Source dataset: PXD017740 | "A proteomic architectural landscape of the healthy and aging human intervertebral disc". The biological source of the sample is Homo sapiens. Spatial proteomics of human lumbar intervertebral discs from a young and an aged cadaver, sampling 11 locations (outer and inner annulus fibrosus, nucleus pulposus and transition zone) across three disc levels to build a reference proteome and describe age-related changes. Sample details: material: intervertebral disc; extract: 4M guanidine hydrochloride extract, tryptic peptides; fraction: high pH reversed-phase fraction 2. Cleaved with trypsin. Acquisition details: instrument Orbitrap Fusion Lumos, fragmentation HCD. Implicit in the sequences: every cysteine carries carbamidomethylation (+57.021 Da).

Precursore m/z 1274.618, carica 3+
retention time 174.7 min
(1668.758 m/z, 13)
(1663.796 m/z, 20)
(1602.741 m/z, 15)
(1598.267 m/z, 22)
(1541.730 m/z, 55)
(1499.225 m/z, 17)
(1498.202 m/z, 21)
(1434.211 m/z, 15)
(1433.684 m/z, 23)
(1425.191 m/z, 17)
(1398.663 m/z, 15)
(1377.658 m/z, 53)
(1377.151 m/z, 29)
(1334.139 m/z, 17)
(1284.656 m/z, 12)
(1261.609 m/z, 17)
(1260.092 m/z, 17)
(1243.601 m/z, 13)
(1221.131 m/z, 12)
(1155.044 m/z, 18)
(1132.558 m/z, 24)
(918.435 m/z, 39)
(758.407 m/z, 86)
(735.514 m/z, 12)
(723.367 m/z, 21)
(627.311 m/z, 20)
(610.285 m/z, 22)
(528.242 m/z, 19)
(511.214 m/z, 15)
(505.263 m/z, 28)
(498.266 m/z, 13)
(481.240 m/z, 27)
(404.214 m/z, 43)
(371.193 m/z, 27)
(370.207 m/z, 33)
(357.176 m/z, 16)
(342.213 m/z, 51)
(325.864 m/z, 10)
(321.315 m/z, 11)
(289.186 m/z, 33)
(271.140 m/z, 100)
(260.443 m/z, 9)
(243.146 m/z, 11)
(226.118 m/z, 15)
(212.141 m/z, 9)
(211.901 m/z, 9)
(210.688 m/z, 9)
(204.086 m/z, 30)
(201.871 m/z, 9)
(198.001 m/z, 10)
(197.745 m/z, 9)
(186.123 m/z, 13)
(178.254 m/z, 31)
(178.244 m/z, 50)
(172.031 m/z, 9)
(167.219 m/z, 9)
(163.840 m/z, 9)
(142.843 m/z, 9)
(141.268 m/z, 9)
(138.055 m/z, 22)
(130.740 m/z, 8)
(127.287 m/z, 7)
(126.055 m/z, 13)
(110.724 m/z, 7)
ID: VGNVQELSELSEQ[+0.9840]VLETLHDAMHETLCPGVTDAAK
Certainty: likely
Annotation:
- b3, 271.140
- y8, 758.407
- y28++, 1541.730
- y25++ iso1, 1377.658
- a4, 342.213
- y4, 404.214
- y9, 918.435
- b4, 370.207
- y3, 289.186
- y25++, 1377.151
- y5, 505.263
- y8-NH3++, 371.193
- b5-NH3, 481.240
- y11, 1132.558
- y26++, 1433.684
- y29++, 1598.267
- b6-NH3, 610.285
- y27++, 1498.202
- b7-NH3, 723.367
- b6, 627.311
- y21++, 1155.044
- y12, 1261.609
- y26-NH3++, 1425.191
- y23-H2O++, 1260.092
- VQE internal, 357.176
- y13, 1398.663
- b5, 498.266
- y12-H2O, 1243.601
- a3, 243.146